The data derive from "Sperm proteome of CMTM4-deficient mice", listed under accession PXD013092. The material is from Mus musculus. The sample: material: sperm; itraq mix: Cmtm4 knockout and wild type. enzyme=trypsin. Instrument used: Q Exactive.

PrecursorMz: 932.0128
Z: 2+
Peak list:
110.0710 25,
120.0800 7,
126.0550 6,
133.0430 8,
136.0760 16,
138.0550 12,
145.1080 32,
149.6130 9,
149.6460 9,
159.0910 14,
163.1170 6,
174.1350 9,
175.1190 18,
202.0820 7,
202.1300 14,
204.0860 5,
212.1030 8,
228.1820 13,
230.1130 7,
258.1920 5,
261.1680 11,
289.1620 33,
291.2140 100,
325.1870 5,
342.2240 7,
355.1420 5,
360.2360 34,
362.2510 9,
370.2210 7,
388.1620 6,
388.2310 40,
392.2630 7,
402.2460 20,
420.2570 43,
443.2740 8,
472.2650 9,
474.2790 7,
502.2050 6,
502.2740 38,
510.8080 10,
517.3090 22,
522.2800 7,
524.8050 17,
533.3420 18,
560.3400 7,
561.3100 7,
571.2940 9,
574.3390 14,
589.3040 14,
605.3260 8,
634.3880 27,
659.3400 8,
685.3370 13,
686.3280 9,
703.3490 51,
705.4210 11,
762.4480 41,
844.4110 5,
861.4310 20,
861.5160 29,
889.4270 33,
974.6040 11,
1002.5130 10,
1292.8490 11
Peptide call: [iTRAQ4plex]-GSVNSNWIVGATLEK[iTRAQ4plex]
Confidence: almost certain
Mods: an iTRAQ 4-plex tag on the N-terminus and an iTRAQ 4-plex tag on K15
Monoisotopic mass: 1862.0141 Da
Mass error: -1.7 ppm
Share of listed intensity explained: 71%
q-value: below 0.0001
Species: Mus musculus
Observed mass: 1862.011 Da
Order not fixed by the main ion series: none
Interpreted peaks:
291.21 y1 +K[iTRAQ4plex]
420.26 y2 +E
533.34 y3 +L
634.39 y4 +T
705.42 y5 +A
762.45 y6 +G
861.52 y7 +V
974.60 y8 +I
202.13 b1 +[iTRAQ4plex]-G
289.16 b2 +S
388.23 b3 +V
502.27 b4 +N
589.30 b5 +S
703.35 b6 +N
889.43 b7 +W
1002.51 b8 +I
402.25 y2-H2O
370.22 b3-H2O
571.29 b5-H2O
685.34 b6-H2O
686.33 b6-NH3
174.14 a1
261.17 a2
360.24 a3
474.28 a4
561.31 a5
861.43 a7
202.08 int. NS
212.10 int. GAT-H2O
230.11 int. GAT
388.16 int. SNW
502.21 int. NSNW
159.09 Imm-W
145.11 intact tag